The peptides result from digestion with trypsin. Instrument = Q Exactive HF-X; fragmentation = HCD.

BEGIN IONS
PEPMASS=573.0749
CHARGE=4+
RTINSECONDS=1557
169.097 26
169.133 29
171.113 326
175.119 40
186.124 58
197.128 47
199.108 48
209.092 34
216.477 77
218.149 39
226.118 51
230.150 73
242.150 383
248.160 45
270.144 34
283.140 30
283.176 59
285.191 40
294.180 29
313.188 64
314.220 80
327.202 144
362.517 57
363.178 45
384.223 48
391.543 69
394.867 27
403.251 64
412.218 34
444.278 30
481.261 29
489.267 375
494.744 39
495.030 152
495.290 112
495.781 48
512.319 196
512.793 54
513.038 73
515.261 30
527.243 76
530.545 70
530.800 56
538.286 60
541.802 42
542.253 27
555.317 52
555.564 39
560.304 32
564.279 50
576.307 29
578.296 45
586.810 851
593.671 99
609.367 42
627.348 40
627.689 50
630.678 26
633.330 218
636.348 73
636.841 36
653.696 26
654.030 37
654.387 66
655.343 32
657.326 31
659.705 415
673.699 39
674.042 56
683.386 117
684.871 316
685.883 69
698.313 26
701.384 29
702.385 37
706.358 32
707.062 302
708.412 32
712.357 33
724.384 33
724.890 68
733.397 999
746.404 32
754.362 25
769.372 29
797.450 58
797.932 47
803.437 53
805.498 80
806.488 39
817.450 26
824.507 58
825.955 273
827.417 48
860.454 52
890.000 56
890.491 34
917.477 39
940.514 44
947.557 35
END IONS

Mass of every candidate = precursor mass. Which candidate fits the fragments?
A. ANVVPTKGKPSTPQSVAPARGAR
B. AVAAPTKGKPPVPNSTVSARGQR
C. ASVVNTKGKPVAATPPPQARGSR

Answer B: AVAAPTKGKPPVPNSTVSARGQR.

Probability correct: 99%
Ion assignments: AP internal = 169.10; PV-CO internal = 169.13; b2 = 171.11; y1 = 175.12; KG internal = 186.12; PV internal = 197.13; PT internal = 199.11; TK internal = 230.15; b3 = 242.15; APT internal = 270.14; GKP internal = 283.18; a4 = 285.19; PPV internal = 294.18; b4 = 313.19; KGK internal = 314.22; PTK internal = 327.20; PTKG internal = 384.22; y11^3+ = 391.54; y9^2+ = 481.26; y14^3+ = 489.27; PTKGK internal = 512.32; y20^4+ = 512.79; y21^4+ = 530.55; y21^4+ isotope = 530.80; y10^2+ = 538.29; y22^4+ = 555.32; y22^4+ isotope = 555.56; y11-NH3^2+ = 578.30; y11^2+ = 586.81; y17^3+ = 593.67; PTKGKP internal = 609.37; y18^3+ = 627.35; y12^2+ = 636.35; y19^3+ = 659.71; y20^3+ = 683.39; y13^2+ = 684.87; y21^3+ = 707.06; b15^2+ = 708.41; y14-H2O^2+ = 724.38; y14-NH3^2+ = 724.89; y14^2+ = 733.40; y15^2+ = 797.45; b9-H2O = 806.49; y16-NH3^2+ = 817.45; b9 = 824.51; y16^2+ = 825.96; y17^2+ = 890.00; y18^2+ = 940.51